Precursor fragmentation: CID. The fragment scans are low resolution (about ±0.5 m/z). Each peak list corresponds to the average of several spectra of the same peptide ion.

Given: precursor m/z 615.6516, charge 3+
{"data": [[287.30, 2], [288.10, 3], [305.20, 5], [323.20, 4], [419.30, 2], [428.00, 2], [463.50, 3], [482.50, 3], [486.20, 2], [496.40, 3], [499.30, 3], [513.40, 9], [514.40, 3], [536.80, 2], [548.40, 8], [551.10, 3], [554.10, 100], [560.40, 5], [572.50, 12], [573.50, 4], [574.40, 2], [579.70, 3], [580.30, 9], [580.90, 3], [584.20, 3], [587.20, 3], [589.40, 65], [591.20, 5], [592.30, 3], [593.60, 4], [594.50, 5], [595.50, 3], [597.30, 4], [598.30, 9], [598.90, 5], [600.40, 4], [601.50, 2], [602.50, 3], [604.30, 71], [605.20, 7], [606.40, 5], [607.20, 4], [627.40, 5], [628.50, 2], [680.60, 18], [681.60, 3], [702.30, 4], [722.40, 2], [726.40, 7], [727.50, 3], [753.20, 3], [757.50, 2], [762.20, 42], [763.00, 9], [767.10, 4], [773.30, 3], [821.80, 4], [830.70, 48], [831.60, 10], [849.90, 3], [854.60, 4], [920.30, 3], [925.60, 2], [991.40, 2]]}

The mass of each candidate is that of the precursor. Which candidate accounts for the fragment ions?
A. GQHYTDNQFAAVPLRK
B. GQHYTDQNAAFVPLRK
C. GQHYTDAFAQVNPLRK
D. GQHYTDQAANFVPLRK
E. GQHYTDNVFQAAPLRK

Choice C (GQHYTDAFAQVNPLRK).

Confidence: confident
Peaks accounted for: b3 (323.20) | b4 (486.20) | y4 (513.40) | y4 isotope (514.40) | y14^3 (554.10) | y10^2 (572.50) | b5 (587.20) | y5 (627.40) | y5 isotope (628.50) | y12^2 (680.60) | b6 (702.30) | y6 (726.40) | y6 isotope (727.50) | y13^2 (762.20) | b7 (773.30) | y14^2 (830.70) | y7 (854.60) | b8 (920.30) | y8 (925.60) | b9 (991.40)